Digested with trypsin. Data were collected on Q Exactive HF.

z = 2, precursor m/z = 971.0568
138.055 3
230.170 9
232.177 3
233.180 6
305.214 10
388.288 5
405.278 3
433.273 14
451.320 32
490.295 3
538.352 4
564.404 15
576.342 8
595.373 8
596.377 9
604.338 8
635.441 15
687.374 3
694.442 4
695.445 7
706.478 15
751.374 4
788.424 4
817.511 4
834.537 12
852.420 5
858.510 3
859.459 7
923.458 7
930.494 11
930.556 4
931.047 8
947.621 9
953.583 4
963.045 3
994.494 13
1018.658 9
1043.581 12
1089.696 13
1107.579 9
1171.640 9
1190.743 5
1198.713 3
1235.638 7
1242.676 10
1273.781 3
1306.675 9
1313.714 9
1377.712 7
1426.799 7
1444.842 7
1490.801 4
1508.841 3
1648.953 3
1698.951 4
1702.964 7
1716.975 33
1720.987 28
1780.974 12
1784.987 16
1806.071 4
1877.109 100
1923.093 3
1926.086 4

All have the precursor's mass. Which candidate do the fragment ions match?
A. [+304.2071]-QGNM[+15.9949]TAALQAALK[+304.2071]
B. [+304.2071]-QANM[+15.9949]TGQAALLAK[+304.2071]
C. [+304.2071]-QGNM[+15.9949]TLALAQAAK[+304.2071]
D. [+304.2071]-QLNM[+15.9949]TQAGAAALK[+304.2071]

A
Matched b and y ions by option: 22 for A, 9 for B, 10 for C and 12 for D.

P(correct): 99%
Fragment ions:
cleaved tag 305.214
a1 405.278
b1 433.273
y1 451.320
b2 490.295
y2 564.404
a3 576.342
b3 604.338
y3 635.441
b4-CH4SO 687.374
y4 706.478
b4 751.374
b5-CH4SO 788.424
y5-NH3 817.511
y5 834.537
b5 852.420
b6-CH4SO 859.459
b6 923.458
b7-CH4SO 930.494
y6 947.621
b7 994.494
y7 1018.658
b8-CH4SO 1043.581
y8 1089.696
b8 1107.579
b9-CH4SO 1171.640
y9 1190.743
b9 1235.638
b10-CH4SO 1242.676
y10-CH4SO 1273.781
b10 1306.675
b11-CH4SO 1313.714
b11 1377.712
b12-CH4SO 1426.799
y12-CH4SO 1444.842
b12 1490.801
y12 1508.841